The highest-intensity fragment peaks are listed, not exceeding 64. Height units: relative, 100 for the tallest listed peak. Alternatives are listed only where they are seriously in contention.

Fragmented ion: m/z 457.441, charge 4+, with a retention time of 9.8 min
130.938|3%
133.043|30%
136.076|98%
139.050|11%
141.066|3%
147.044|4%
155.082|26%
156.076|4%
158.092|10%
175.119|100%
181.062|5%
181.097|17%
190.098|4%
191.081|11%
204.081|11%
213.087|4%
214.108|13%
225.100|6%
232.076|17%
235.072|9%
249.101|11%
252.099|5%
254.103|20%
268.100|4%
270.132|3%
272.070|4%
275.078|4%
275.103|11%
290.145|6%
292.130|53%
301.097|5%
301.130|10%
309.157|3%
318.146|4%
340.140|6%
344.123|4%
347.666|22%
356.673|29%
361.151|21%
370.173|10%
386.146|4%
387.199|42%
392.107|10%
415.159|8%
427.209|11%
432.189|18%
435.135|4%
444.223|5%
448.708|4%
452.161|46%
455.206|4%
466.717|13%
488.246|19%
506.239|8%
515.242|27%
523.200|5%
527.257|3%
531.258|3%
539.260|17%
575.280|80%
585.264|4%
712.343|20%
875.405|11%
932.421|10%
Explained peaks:
y1 +R	175.12
y2 +D	290.15
y3 +P	387.20
y4 +T	488.25
y5 +S	575.28
y6 +H	712.34
y6++	356.67
y7 +Y	875.41
y8 +G	932.42
y8++	466.72
y9++ +P	515.24
b2 +YQ	292.13
b3 +C(cam)	452.16
b4 +A	523.20
y1-NH3	158.09
y3-NH3	370.17
y6-H2O++	347.67
y9-H2O++	506.24
b2-NH3	275.10
b3-NH3	435.14
internal-PG	155.08
internal-C(cam)A-CO	204.08
internal-PD	213.09
internal-HS	225.10
internal-C(cam)A	232.08
internal-YH	301.13
internal-PGY	318.15
internal-C(cam)AC(cam)	392.11
internal-NPGY	432.19
internal-PGYH	455.21
Imm-C(cam)	133.04
Imm-Y	136.08
Likeliest peptide: YQC(cam)AC(cam)NPGYHSTPDR via the M+1 peak [very high, 98%]
Molecular formula: C75H108N24O26S2
Intensity explained: 77%
Backbone bonds with an ion: 12 of 14
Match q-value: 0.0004
Protein: Fibrillin-1 (FBN1, P35555)
Protein's organism: Homo sapiens
Residues the ladder does not order: Y1-Q2, C5-N6

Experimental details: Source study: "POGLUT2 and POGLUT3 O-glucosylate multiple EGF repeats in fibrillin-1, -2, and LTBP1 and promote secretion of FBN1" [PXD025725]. Sample organism: Homo sapiens. Conditions of this sample: strain: primary dermal fibroblasts; material: FBN1 immunoprecipitated from conditioned medium; protein: endogenous full-length FBN1. Protease for the digest: trypsin. Fragment spectra were generated by HCD and measured on Q Exactive.